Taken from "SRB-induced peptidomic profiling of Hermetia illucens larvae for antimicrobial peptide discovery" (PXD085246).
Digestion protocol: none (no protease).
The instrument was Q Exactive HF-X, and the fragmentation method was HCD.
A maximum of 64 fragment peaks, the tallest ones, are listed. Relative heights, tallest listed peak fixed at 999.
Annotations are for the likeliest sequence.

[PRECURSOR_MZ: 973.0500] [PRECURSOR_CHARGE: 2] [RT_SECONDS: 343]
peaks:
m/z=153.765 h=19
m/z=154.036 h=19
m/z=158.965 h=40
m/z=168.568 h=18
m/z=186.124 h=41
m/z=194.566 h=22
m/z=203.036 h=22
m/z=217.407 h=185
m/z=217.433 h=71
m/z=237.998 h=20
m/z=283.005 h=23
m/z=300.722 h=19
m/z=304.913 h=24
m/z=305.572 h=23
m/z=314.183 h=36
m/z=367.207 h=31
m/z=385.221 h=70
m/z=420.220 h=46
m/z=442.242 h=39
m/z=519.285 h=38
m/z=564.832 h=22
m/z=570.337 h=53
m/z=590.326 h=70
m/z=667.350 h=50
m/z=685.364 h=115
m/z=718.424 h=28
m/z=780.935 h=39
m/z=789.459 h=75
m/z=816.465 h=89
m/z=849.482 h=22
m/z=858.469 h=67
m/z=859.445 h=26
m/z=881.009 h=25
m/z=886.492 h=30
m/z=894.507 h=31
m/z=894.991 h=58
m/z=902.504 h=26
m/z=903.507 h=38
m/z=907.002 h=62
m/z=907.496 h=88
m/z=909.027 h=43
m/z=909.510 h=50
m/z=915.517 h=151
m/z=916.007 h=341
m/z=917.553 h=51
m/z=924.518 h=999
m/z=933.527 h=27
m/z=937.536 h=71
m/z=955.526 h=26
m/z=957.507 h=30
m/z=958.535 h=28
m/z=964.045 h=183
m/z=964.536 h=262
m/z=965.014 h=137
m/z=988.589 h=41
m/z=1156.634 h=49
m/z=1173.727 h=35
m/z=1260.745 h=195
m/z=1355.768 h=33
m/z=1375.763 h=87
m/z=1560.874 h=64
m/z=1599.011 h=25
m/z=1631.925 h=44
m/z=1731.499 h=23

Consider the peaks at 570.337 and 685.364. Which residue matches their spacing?
The gap comes to 115.027. The residue that fits is aspartate (D), residue mass 115.027.

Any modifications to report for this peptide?
No modifications to list.

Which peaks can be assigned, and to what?
  420.22 y4
  519.29 y5
  590.33 y6
  718.42 y7
  789.46 y8
  917.55 y9
  988.59 y10
  1173.73 y12
  1260.75 y13
  1375.76 y14
  1560.87 y16
  780.94 y16^2
  1631.93 y17
  816.47 y17^2
  909.03 y19^2
  937.54 y20^2
  314.18 b4
  385.22 b5
  442.24 b6
  570.34 b7
  685.36 b8
  957.51 b11
  1156.63 b13
  1355.77 b15
  367.21 b5-H2O
  667.35 b8-H2O
  964.05 precursor-H2O^2
  964.54 precursor-NH3^2
  186.12 int. GK

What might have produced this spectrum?
1) AGGKAGKDSGKAKAKAVSRSA [99%]

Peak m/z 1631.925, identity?
Peak at m/z 1631.925, assigned y17: the last 17 residues (AGKDSGKAKAKAVSRSA), charge 1+.

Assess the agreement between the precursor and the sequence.
Calculated m/z 973.0505 implies an error of -0.5 ppm.

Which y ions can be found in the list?
y4, y5, y6, y7, y8, y9, y10, y12, y13, y14, y16, y17, y19 and y20.

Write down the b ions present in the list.
b4, b5, b6, b7, b8, b11, b13 and b15.